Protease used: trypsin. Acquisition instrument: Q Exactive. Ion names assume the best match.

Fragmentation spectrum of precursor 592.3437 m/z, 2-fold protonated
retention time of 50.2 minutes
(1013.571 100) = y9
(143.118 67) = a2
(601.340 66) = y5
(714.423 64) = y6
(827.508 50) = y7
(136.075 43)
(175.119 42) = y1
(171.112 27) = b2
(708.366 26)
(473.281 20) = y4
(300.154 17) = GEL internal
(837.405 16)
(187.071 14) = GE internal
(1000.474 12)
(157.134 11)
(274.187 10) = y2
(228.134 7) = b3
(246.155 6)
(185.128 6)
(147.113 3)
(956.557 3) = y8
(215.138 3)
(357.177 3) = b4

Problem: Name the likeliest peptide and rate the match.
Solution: AVGELIQAQVR - 99%

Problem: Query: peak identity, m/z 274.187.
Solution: m/z 274.187 is y2: the last 2 residues (VR), charge 1+.